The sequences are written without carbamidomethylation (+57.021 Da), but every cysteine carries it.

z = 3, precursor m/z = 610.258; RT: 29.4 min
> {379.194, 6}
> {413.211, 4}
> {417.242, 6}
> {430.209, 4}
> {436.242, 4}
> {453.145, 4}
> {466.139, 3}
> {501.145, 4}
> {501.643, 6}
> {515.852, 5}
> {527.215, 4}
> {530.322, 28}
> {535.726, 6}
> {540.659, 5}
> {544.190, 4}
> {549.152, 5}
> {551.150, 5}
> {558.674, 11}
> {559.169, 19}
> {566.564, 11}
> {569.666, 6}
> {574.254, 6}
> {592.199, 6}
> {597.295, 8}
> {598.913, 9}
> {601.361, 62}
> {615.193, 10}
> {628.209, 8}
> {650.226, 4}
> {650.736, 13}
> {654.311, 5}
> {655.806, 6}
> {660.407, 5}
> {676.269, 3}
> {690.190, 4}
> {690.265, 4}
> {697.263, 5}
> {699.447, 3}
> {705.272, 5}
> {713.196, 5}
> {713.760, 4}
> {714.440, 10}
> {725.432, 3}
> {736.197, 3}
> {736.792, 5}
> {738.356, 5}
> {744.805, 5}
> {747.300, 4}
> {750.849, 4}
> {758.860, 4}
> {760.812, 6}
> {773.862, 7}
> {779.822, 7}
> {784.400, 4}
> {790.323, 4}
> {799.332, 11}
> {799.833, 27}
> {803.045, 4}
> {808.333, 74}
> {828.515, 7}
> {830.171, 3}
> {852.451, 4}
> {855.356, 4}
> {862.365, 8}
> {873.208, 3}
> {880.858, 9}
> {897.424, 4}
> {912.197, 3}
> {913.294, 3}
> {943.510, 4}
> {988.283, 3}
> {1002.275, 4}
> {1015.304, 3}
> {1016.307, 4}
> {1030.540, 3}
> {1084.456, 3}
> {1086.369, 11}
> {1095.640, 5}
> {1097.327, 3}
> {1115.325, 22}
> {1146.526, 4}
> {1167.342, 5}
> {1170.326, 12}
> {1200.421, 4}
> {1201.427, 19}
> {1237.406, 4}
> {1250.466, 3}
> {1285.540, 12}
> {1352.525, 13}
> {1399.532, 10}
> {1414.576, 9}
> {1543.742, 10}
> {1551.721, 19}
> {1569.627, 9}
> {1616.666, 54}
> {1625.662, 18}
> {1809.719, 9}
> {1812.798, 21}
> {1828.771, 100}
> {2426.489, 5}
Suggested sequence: NVGAAMDSSDNIAIIER plus an iron(III) ion in place of three protons (+52.911 Da), site not determined
Match confidence: 90%
Next best: n/a
Measured neutral mass: 1827.752 Da
Fragment ions: [(417.242, "y(3)"), (530.322, "y(4)"), (601.361, "y(5)"), (714.440, "y(6)"), (943.510, "y(8)"), (1030.540, "y(9)"), (1285.540, "y(11)"), (779.822, "y(14)²⁺"), (808.333, "y(15)²⁺"), (413.211, "b(5)"), (1115.325, "b(11)"), (1399.532, "y(12)-NH3"), (799.332, "y(15)-H2O²⁺"), (799.833, "y(15)-NH3²⁺"), (527.215, "b(6)-NH3"), (1097.327, "b(11)-H2O")]

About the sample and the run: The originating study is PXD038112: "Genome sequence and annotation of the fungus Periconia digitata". The biological source of the sample is Periconia digitata. Experimental condition: strain: Y3 (CNCM I-4278); material: mycelium. Enzymatic digestion was performed using trypsin. Instrument used: timsTOF Pro.